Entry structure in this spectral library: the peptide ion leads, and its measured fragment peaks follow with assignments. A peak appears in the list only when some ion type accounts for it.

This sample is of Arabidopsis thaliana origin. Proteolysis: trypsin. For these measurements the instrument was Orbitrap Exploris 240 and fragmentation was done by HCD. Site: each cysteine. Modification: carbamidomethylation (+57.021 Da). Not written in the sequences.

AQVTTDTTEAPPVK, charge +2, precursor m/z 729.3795
129.103 <12.0> <y1-H2O>
130.087 <2.6> <y1-NH3>
147.113 <5.2> <y1>
172.109 <4.3> <a2>
183.077 <41.2> <b2-NH3>
200.104 <100.0> <b2>
282.147 <2.3> <b3-NH3>
294.184 <2.3> <internal PPV>
299.172 <14.8> <b3>
343.236 <4.2> <y3>
382.211 <1.8> <b4-H2O>
400.220 <4.0> <b4>
422.278 <2.5> <y4-H2O>
440.288 <66.8> <y4>
511.324 <10.8> <y5>
640.368 <2.5> <y6>
684.852 <1.7> <y13-H2O++>
741.419 <6.4> <y7>
842.469 <8.0> <y8>
939.478 <1.8> <y9-H2O>
957.492 <11.1> <y9>
1058.541 <18.8> <y10>
1141.571 <3.2> <y11-H2O>
1159.590 <36.4> <y11>
1258.657 <23.0> <y12>
Assignment confidence: 0.99